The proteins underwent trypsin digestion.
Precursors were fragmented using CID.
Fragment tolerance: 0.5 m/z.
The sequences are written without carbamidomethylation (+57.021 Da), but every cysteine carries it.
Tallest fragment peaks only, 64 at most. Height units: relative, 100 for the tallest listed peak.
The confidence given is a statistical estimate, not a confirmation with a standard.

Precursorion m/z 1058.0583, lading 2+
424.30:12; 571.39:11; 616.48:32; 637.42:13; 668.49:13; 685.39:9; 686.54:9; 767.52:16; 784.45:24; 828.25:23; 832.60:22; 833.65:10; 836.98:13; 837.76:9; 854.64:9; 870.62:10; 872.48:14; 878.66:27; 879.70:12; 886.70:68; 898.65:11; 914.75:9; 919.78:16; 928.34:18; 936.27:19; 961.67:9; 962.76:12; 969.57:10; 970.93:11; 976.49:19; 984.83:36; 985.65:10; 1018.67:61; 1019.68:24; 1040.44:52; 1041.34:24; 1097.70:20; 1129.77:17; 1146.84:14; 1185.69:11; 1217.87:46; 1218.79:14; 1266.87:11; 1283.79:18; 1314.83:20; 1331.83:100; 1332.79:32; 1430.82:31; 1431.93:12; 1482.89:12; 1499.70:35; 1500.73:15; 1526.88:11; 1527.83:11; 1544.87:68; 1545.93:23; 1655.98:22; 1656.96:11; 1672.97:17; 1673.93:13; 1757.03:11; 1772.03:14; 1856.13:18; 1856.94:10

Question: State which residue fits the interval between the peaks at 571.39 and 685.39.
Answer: Measured gap 114.00 versus residue mass 114.04: a match to asparagine (N).

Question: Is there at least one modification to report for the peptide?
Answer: No, none.

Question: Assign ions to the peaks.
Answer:
616.48,y5
832.60,y7
961.67,y8
1018.67,y9
1146.84,y10
1217.87,y11
1331.83,y12
1430.82,y13
1544.87,y14
1672.97,y15
836.98,y15^2+
1772.03,y16
886.70,y16^2+
936.27,y17^2+
984.83,y18^2+
571.39,b5
685.39,b6
784.45,b7
898.65,b8
969.57,b9
1097.70,b10
1283.79,b12
1499.70,b14
1757.03,b16
1856.13,b17
1526.88,y14-18
1655.98,y15-17
668.49,b6-17
767.52,b7-17
1482.89,b14-17
870.62,a8
833.65,y7 isotope
1019.68,y9 isotope
1218.79,y11 isotope
1332.79,y12 isotope
1431.93,y13 isotope
1500.73,b14 isotope
1545.93,y14 isotope
1656.96,y15-17 isotope
1673.93,y15 isotope
1856.94,b17 isotope

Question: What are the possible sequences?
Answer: {"FPVVQNVNAQGETDKEVIK": 0.99}

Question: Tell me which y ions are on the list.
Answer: y5, y7, y8, y9, y10, y11, y12, y13, y14, y15, y16, y17 and y18.

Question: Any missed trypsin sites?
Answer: Yes, 1: after K15.

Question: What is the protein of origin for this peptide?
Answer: Malonyl CoA-acyl carrier protein transacylase (fabD, Q93QD4), residues 224 to 242; the same sequence is also encoded elsewhere (other genes: 2).

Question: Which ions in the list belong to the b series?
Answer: b5, b6, b7, b8, b9, b10, b12, b14, b16 and b17.